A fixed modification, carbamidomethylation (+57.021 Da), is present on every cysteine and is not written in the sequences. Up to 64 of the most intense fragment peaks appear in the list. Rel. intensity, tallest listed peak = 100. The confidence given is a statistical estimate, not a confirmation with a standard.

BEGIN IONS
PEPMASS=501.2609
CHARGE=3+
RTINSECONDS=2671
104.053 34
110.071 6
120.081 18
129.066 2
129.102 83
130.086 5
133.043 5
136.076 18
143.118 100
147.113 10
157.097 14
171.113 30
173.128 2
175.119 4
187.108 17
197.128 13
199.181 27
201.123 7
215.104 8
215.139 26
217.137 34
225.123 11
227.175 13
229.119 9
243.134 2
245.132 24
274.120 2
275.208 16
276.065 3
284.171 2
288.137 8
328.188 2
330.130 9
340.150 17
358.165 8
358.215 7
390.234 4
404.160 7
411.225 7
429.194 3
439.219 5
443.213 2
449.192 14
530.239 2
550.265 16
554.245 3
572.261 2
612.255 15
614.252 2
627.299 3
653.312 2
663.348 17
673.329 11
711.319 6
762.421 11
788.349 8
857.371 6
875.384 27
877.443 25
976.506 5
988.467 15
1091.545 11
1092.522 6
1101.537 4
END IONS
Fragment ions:
m/z 104.05: M immonium
m/z 110.07: H immonium
m/z 129.10: a2
m/z 130.09: y1-NH3
m/z 147.11: y1
m/z 157.10: b2
m/z 284.17: y2
m/z 288.14: b3
m/z 358.22: internal-MLL
m/z 429.19: y8-H2O 2+
m/z 673.33: y6
m/z 788.35: y7
m/z 857.37: y8-H2O
m/z 875.38: y8
m/z 988.47: y9
Putative peptide: GVMLLLSDSTNSHK, confident
Formula: C63H108N18O22S; Monoisotopic mass: 1500.7606 Da; Precursor mass error: +0.2 ppm; Intensity explained: 29%; Cleavages seen: 8 of 13; Protein: Ribonuclease J (rnj, P56185); Protein positions: 322-335; Protein's organism: Helicobacter pylori

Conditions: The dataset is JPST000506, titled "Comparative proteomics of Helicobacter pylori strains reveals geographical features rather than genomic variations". Bacterial cell lysates digested with trypsin, with phosphopeptide analysis; LC-MS/MS on Q Exactive and TripleTOF 5600 instruments. Experimental condition: organism: Helicobacter pylori. The proteins were cleaved with trypsin.